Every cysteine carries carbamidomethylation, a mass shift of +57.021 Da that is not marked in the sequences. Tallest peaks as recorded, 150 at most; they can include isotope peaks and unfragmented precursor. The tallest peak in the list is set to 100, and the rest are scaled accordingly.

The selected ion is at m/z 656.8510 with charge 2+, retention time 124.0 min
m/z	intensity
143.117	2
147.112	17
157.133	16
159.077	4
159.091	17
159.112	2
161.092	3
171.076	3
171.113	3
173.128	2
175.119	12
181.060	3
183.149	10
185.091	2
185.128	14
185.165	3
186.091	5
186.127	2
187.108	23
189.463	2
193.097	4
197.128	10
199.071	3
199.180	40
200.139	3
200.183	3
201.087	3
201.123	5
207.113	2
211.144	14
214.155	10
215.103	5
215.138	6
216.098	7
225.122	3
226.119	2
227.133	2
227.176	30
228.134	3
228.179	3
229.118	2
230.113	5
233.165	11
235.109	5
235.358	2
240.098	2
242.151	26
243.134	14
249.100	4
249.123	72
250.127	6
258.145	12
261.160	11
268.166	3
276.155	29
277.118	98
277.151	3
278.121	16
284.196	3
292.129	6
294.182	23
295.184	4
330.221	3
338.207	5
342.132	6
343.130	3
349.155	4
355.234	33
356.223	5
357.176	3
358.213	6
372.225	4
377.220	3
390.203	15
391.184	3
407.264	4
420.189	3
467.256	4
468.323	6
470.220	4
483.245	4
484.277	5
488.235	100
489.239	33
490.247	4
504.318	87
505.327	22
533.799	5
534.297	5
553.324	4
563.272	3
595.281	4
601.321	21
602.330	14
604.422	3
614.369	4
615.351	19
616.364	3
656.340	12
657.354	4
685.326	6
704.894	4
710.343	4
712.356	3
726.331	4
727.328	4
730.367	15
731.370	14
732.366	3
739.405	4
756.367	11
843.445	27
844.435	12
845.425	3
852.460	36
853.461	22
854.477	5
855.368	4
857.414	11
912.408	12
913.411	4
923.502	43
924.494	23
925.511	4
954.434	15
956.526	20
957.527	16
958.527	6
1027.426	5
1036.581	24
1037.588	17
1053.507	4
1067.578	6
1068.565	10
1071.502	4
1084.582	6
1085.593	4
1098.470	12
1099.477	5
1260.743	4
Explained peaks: 147.11 (y1), 242.15 (int LAG), 249.12 (a2), 250.13 (a2 M+1), 277.12 (b2), 277.15 (y2-17), 278.12 (b2 M+1), 292.13 (int AGY), 294.18 (y2), 295.18 (y2 M+1), 358.21 (int PLF), 390.20 (b3), 407.26 (y3), 420.19 (int AGYQ), 504.32 (y4), 615.35 (y5-17), 852.46 (y7), 853.46 (y7 M+1), 923.50 (y8), 1036.58 (y9), 1037.59 (y9 M+1)
Likeliest peptide: FELAGYQPLFK [99%]
Theoretical neutral mass: 1311.6863 Da

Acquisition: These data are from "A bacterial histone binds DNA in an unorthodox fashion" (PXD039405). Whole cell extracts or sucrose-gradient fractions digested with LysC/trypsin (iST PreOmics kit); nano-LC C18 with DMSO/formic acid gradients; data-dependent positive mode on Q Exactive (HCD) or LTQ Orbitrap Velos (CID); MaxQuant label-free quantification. Conditions of this sample: organism: Bdellovibrio bacteriovorus; material: cells; extract: whole cell extract; method: Q Exactive, HCD, 120 min gradient. Digestion: trypsin. Fragmentation was carried out by HCD.